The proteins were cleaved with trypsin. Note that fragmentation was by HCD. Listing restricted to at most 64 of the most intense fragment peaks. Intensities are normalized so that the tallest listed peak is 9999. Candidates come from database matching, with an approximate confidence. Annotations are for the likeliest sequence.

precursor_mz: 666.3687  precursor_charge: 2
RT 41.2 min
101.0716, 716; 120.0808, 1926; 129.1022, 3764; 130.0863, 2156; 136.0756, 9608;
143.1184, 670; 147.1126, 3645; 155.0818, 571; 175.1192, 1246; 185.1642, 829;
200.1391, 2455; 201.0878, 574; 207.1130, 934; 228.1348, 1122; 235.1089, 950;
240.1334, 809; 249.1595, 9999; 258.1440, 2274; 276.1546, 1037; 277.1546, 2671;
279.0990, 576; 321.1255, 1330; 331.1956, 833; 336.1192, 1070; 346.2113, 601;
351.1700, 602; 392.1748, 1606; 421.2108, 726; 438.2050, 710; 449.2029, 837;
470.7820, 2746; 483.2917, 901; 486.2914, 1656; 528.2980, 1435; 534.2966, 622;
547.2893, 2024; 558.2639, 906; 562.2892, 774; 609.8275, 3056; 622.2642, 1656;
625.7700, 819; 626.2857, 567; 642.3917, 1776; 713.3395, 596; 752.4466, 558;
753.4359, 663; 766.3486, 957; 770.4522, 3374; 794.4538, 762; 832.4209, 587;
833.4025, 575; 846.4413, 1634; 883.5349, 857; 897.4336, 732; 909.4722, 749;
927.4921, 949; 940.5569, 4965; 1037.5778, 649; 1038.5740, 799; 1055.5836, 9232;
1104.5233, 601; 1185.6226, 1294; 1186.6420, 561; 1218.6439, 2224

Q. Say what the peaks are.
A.
147.1126 y1 +K
276.1546 y2 +E
486.2914 y4 +PL
642.3917 y5 +R
770.4522 y6 +Q
883.5349 y7 +I
940.5569 y8 +G
470.7820 y8 2+
1055.5836 y9 +D
528.2980 y9 2+
1218.6439 y10 +Y
609.8275 y10 2+
277.1546 b2 +IY
449.2029 b4 +DG
562.2892 b5 +I
846.4413 b7 +QR
1185.6226 b10 +PLE
129.1022 y1-H2O
130.0863 y1-NH3
258.1440 y2-H2O
752.4466 y6-H2O
1037.5778 y9-H2O
1038.5740 b9-H2O
249.1595 a2
421.2108 a4
279.0990 YD internal
336.1192 YDG internal
101.0716 Q immonium
136.0756 Y immonium

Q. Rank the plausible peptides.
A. IYDGIQRPLEK
Certainty: confident

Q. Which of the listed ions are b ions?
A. b2, b4, b5, b7 and b10.

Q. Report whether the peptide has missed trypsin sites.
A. No, none.

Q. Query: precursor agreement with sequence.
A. A theoretical m/z of 666.3695 puts the error at -1.2 ppm.

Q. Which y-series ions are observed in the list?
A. y1, y2, y4, y5, y6, y7, y8, y9 and y10.